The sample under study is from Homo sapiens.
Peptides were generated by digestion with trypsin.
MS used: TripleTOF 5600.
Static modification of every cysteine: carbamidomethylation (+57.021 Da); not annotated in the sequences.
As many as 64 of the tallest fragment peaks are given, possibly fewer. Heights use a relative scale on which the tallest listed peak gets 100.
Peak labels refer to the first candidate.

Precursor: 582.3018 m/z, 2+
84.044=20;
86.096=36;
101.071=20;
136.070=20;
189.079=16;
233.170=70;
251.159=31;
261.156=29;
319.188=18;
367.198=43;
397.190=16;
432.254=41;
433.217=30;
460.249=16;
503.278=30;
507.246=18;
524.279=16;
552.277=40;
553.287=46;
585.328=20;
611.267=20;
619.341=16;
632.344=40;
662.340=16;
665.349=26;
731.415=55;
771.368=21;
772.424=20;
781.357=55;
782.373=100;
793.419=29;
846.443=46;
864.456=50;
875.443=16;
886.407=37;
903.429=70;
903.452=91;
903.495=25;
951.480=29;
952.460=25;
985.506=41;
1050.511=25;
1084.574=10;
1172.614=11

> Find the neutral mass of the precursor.
Computed: 1162.589 Da. Method: (m/z − 1.00728) × 2.

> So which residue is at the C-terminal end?
Arginine, symbol R.

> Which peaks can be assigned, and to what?
432.254 -> y4; 632.344 -> y6 +EA; 731.415 -> y7 +V; 846.443 -> y8 +D; 903.452 -> y9 +G; 1050.511 -> y10 +F; 261.156 -> b2 +LF; 84.044 -> immonium E-H2O; 86.096 -> immonium L/I

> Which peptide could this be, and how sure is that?
LFGDVEASLGR - high, 99%